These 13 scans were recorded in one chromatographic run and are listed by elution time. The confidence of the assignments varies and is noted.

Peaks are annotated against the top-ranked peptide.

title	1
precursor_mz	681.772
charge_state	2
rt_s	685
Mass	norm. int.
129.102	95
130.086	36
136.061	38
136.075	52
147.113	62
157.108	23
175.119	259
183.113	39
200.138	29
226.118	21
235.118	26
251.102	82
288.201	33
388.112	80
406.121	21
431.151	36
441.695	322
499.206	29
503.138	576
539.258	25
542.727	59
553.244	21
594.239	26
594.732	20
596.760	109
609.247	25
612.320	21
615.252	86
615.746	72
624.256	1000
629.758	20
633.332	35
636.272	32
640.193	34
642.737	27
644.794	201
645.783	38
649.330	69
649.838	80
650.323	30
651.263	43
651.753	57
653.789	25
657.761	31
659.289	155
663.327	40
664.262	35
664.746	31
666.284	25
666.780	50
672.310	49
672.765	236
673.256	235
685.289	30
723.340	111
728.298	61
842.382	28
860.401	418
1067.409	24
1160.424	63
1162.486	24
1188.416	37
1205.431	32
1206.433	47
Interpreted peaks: none
Candidate: no reliable match

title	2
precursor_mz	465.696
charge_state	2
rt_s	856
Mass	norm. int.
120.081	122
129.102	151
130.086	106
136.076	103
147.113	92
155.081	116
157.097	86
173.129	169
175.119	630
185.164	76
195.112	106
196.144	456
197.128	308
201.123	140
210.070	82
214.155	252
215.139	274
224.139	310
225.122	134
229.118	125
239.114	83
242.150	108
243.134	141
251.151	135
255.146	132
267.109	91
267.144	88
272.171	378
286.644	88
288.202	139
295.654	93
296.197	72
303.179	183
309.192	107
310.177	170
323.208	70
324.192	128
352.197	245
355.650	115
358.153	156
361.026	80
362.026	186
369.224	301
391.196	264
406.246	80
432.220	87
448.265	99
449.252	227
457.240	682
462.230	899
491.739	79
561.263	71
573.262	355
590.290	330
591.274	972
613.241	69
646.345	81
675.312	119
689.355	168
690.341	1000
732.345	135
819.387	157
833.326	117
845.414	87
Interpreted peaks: y3 = 358.153, y7 = 833.326, b6^2+ = 355.650, a2 = 157.097
Candidate: PSQMEHAM
Assignment confidence: 0.35

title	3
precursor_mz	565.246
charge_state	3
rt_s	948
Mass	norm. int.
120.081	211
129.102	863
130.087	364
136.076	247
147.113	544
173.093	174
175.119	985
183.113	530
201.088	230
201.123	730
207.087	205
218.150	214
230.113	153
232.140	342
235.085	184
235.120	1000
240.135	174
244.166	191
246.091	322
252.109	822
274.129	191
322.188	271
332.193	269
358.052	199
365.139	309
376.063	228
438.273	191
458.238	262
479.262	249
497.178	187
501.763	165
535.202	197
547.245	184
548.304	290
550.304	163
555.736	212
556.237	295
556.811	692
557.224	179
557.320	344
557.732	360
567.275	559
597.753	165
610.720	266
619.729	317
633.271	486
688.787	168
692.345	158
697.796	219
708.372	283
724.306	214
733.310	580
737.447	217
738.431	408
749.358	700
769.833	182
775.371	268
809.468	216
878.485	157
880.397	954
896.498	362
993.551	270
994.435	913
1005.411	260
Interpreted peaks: y1 = 147.113, y2 = 244.166, y4 = 438.273, y12^2+ = 597.753, y13^2+ = 633.271, y14^2+ = 697.796, y15^2+ = 733.310, y1-H2O = 129.102, y1-NH3 = 130.087, y14-H2O^2+ = 688.787, y15-H2O^2+ = 724.306, a2 = 201.123
Candidate: EVAEAATGEDASSPPPK with a calcium ion in place of two protons (+37.947 Da); the site is not settled
Assignment confidence: 0.40

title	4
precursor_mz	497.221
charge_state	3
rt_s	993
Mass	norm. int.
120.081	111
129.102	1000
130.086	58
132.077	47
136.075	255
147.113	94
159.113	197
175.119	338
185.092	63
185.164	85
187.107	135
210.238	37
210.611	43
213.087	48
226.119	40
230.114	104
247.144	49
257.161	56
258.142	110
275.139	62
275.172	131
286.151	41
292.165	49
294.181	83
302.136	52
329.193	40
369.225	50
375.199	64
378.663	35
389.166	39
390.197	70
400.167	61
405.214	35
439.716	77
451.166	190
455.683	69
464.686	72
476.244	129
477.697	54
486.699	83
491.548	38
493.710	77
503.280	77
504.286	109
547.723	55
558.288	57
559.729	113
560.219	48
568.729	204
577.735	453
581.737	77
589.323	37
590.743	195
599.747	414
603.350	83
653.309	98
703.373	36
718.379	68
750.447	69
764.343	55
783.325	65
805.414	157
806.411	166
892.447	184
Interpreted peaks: y1 = 175.119, y3 = 375.199, y4 = 476.244, y5 = 589.323, y6 = 718.379, y8^2+ = 486.699, y10^2+ = 599.747, y10^3+ = 400.167, b2 = 292.165, b7^2+ = 451.166, y2-H2O = 286.151, y4-NH3^2+ = 230.114, y8-H2O^2+ = 477.697, y10-H2O^2+ = 590.743, b2-NH3 = 275.139, prec-NH3^3+ = 491.548, internal TAE = 302.136, Imm-Y = 136.075
Candidate: YKPESEELTAER with a calcium ion in place of two protons (+37.947 Da) (unlocalised)
Assignment confidence: 0.90
Source protein: Protein disulfide-isomerase (P4HB, P07237)
Residues: 327-338

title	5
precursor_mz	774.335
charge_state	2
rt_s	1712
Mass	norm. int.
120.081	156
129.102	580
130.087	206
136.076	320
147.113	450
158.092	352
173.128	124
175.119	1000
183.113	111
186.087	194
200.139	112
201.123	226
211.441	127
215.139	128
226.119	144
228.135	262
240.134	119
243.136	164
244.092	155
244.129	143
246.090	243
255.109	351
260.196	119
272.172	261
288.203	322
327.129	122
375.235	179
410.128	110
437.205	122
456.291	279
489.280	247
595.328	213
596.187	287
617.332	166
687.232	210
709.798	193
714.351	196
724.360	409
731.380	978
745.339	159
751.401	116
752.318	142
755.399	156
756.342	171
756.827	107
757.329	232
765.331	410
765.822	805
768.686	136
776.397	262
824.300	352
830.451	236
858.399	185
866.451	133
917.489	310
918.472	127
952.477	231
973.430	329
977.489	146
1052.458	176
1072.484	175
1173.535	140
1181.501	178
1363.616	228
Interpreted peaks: none
Candidate: no peptide assigned

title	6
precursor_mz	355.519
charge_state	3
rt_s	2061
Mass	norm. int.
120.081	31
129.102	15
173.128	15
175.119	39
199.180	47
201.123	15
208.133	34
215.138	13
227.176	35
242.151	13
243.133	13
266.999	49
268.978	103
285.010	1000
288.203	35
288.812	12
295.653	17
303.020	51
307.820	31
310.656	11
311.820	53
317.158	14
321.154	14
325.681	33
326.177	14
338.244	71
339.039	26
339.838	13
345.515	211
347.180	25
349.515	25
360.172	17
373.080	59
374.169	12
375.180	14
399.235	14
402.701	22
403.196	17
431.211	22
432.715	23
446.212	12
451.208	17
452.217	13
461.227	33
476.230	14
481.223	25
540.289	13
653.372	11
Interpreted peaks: none
Candidate: unknown

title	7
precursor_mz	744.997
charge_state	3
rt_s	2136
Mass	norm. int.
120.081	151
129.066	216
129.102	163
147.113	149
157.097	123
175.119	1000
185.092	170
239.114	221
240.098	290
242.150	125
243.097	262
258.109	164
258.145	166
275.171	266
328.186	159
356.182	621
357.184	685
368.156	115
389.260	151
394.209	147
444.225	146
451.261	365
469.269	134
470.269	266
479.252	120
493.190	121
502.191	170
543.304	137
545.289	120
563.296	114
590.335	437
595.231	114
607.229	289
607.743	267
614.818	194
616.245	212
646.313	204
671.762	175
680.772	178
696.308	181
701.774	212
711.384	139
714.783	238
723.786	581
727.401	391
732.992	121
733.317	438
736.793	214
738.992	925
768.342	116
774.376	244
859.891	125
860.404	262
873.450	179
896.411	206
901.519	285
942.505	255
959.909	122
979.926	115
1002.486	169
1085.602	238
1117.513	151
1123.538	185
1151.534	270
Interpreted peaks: y1 = 175.119, y5 = 646.313, y6 = 774.376, y7 = 873.450, y8 = 1002.486, y9 = 1117.513, y14^2+ = 859.891, b2 = 258.109, b8^2+ = 502.191, b10^2+ = 616.245, b11^2+ = 680.772, y16-NH3^2+ = 979.926, b2-H2O = 240.098, b3-H2O = 368.156, b8-H2O^2+ = 493.190, b11-H2O^2+ = 671.762, prec-H2O^3+ = 738.992
Candidate: EQQEAIEHIDEVQNEIDR plus a calcium ion in place of two protons (+37.947 Da), site not determined
Assignment confidence: 0.90

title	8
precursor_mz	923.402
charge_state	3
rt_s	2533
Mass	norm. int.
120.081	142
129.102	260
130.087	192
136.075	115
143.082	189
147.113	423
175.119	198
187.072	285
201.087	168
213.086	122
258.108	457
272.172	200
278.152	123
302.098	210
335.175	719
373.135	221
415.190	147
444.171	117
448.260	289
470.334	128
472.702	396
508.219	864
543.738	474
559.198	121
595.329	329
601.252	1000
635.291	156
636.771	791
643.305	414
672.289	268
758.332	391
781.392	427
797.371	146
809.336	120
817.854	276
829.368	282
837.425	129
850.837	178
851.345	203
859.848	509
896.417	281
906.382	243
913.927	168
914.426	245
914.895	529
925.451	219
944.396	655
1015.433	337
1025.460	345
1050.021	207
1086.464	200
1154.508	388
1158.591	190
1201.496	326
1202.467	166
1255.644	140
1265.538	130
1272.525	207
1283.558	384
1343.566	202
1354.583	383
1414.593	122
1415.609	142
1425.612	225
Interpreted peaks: y1 = 147.113, y2 = 278.152, y3 = 335.175, y4 = 448.260, y5 = 595.329, y7 = 781.392, y8 = 896.417, y9 = 1025.460, y10 = 1154.508, y12 = 1354.583, y13 = 1425.612, b3 = 415.190, b5 = 643.305, b6 = 758.332, b7 = 829.368, b8 = 944.396, b8^2+ = 472.702, b9 = 1015.433, b9^2+ = 508.219, b10 = 1086.464, b10^2+ = 543.738, b11 = 1201.496, b11^2+ = 601.252, b12 = 1272.525, b12^2+ = 636.771, b13 = 1343.566, b13^2+ = 672.289, y1-H2O = 129.102, y1-NH3 = 130.087, y11-H2O = 1265.538, internal AA = 143.082, internal DA = 187.072, internal AE = 201.087, internal ADA = 258.108, internal DAD = 302.098, internal DADA = 373.135, Imm-F = 120.081
Candidate: REEEVDADAADAAAAEEEDGEFLGMK
Assignment confidence: 0.99
Chemical formula: C113H174N30O49S
Bonds covered: 20 of 25
Source protein: Protein YIPF3 (YIPF3, Q9GZM5)
Residues: 58-83

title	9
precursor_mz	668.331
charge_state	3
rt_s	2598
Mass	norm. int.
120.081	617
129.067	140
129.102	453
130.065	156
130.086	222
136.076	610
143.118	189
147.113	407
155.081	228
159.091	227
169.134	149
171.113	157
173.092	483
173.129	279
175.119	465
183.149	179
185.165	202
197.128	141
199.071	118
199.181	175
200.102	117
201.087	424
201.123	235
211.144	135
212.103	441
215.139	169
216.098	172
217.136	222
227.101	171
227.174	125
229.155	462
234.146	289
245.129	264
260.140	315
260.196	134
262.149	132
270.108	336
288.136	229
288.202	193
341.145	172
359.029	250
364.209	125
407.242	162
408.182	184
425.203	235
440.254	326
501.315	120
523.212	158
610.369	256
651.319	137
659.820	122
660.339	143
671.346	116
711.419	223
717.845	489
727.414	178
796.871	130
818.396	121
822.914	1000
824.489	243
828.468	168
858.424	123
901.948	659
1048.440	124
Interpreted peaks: y1 = 175.119, y4 = 501.315, y6 = 727.414, y6^2+ = 364.209, y13^2+ = 717.845, y15^2+ = 822.914, y17^2+ = 901.948, b2 = 201.087, b3-H2O = 270.108, b4-H2O = 341.145, a2 = 173.092
Candidate: AESAPLPVSADDTPEVLNR + a sodium ion in place of a proton (+21.982 Da) (site open)
Assignment confidence: 0.40

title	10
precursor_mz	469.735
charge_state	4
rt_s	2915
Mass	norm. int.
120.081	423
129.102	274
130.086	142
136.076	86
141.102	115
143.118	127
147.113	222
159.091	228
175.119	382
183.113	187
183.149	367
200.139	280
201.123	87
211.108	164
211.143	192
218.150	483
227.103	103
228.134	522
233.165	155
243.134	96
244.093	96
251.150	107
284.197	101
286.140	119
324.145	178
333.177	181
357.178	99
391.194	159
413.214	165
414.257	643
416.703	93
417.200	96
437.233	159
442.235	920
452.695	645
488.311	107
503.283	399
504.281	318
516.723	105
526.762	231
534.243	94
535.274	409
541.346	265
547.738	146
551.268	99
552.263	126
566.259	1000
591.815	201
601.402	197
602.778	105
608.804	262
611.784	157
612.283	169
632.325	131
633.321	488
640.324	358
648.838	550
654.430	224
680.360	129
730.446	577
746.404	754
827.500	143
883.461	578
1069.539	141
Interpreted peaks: y1 = 147.113, y2 = 218.150, y3 = 333.177, y5 = 503.283, y6 = 632.325, y11^2+ = 611.784, b2 = 228.134, b4 = 413.214, y1-H2O = 129.102, y1-NH3 = 130.086, y2-NH3 = 201.123, y11-H2O^2+ = 602.778, b2-NH3 = 211.108, a2 = 200.139, y11^2+ 13C = 612.283
Candidate: VQANLGAPDINIEGLDAK with a calcium ion in place of two protons (+37.947 Da); the site is not settled
Assignment confidence: 0.40

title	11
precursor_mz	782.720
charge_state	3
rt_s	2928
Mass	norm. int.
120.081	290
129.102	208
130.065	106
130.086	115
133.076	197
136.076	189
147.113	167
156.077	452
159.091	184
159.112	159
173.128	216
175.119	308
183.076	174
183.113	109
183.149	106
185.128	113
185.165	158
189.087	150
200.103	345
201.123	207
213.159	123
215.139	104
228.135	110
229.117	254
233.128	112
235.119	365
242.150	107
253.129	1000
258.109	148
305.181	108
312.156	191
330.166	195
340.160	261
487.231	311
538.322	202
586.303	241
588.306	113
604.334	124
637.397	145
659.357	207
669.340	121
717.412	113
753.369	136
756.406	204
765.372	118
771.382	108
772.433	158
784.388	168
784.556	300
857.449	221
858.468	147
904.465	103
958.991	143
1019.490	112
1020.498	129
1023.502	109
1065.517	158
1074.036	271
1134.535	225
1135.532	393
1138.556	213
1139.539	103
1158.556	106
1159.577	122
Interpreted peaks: y1 = 147.113, y3 = 305.181, y6 = 604.334, y7 = 717.412, y18^2+ = 958.991, y19^2+ = 1023.502, y20^2+ = 1074.036, b2 = 200.103, y1-H2O = 129.102, y1-NH3 = 130.086, y4-NH3^2+ = 201.123, y20-NH3^2+ = 1065.517, b2-NH3 = 183.076
Candidate: AQTEGINISEEALNHLGEIGTK plus a sodium ion in place of a proton (+21.982 Da), site not determined
Assignment confidence: 0.40

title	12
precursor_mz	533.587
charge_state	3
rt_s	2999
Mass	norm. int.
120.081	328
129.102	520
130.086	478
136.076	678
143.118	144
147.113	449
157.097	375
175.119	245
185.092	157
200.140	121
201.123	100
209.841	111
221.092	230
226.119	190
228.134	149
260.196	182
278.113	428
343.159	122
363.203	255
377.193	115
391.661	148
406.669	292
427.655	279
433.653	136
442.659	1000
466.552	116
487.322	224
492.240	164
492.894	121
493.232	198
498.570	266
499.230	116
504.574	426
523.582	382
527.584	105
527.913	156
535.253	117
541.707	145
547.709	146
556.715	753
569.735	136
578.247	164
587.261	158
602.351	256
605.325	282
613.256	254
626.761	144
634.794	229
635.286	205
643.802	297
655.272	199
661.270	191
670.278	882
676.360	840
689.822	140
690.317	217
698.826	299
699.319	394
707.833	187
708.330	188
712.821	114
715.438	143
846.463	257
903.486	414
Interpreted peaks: y1 = 147.113, y2 = 260.196, y4 = 487.322, y5 = 602.351, y6 = 715.438, y10^2+ = 587.261, y11^2+ = 643.802, y12^2+ = 707.833, y13^3+ = 504.574, b2 = 185.092, y1-H2O = 129.102, y1-NH3 = 130.086, y10-H2O^2+ = 578.247, y11-H2O^2+ = 634.794, y11-NH3^2+ = 635.286, y12-H2O^2+ = 698.826, y12-NH3^2+ = 699.319, a2 = 157.097, prec-H2O^3+ = 527.584, prec-NH3^3+ = 527.913, internal DLN = 343.159, y12^2+ 13C = 708.330
Candidate: SPQISMSDIDLNLK and a calcium ion in place of two protons (+37.947 Da), position not fixed by the fragments
Assignment confidence: 0.90
Source protein: Neuroblast differentiation-associated protein AHNAK (AHNAK, Q09666)
Residues: 4516-4529

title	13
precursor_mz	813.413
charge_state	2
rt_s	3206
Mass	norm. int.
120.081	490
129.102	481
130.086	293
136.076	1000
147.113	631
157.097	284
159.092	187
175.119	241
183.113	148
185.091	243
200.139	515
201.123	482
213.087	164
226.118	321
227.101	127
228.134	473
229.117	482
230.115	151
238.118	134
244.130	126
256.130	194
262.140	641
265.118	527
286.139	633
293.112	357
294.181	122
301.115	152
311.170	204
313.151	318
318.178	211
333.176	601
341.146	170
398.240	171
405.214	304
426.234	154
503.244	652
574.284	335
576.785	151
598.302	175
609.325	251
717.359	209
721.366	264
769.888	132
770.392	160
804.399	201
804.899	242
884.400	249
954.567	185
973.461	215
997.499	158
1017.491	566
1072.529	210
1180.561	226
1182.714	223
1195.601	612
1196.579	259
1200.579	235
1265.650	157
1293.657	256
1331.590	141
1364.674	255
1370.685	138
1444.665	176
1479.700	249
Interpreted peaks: y1 = 147.113, y2 = 262.140, y3 = 333.176, y5 = 609.325, y8 = 973.461, y9 = 1072.529, y10 = 1200.579, y12 = 1370.685, y13^2+ = 721.366, y14^2+ = 769.888, b2 = 185.091, b3 = 256.130, b4 = 313.151, b5 = 426.234, b10 = 1017.491, b11 = 1180.561, b12 = 1293.657, b13 = 1364.674, b14 = 1479.700, y1-H2O = 129.102, y1-NH3 = 130.086, y2-H2O = 244.130, b3-H2O = 238.118, a2 = 157.097, a3 = 228.134, a5 = 398.240, a12 = 1265.650, prec-H2O^2+ = 804.399, prec-NH3^2+ = 804.899, internal PAG = 226.118, Imm-Y = 136.076, y14^2+ 13C = 770.392
Candidate: SPAGLQVLNDYLADK, carrying a sodium ion in place of a proton (+21.982 Da) at an undetermined site
Assignment confidence: 0.90
Source protein: Elongation factor 1-beta (EEF1B2, P24534)
Residues: 8-22

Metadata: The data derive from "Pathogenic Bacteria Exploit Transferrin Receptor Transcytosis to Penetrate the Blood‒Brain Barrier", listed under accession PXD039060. Sample: Homo sapiens. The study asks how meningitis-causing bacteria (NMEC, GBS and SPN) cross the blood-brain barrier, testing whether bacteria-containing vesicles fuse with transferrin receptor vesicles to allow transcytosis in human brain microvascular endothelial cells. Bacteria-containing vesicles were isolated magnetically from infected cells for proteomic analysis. Bacteria cross-linked to magnetic beads infected HBMECs (4 h); cells lysed by needle, bacteria-containing vesicles isolated magnetically, boiled in SDS buffer, SDS-PAGE; LC-MS/MS on Q Exactive HF, Proteome Discoverer. Sample details: strain: HBMEC (human brain microvascular endothelial cells). Protein cleavage by trypsin. Mass spectrometer: Q Exactive HF. Fragmentation method: HCD.